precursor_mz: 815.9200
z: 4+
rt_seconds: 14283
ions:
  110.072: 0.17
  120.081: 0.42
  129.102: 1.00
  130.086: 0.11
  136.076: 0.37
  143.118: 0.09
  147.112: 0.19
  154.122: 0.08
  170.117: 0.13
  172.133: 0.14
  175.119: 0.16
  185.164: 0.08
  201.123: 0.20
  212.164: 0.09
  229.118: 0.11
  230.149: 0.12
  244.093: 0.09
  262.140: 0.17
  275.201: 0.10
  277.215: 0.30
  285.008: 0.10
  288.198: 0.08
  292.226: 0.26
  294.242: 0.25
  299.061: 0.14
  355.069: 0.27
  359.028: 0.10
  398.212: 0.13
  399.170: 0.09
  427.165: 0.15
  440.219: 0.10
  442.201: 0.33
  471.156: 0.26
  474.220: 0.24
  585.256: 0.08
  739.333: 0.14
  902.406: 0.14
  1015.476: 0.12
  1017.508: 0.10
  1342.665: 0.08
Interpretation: TKEN(+0.98)ILEEFSKVTEGLVDVILYHQPDDK [90%]
Mods: deamidation on N4; Formula: C146H230N34O50; Calculated monoisotopic mass: 3259.6500 Da; Intensity explained: 47%; Backbone bonds with an ion: 9 of 27
Identified fragments: 147.112 (y1), 262.140 (y2), 739.333 (y6), 902.406 (y7), 1015.476 (y8), 1342.665 (y11), 230.149 (b2), 474.220 (b4), 1017.508 (b18^2), 129.102 (y1-H2O), 130.086 (y1-NH3), 585.256 (y5-NH3), 110.072 (H immonium), 120.081 (F immonium), 136.076 (Y immonium)

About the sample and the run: The sample under study is from Homo sapiens. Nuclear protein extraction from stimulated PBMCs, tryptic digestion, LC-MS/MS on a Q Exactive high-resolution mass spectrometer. Proteolysis: trypsin. For these spectra the fragmentation method was HCD.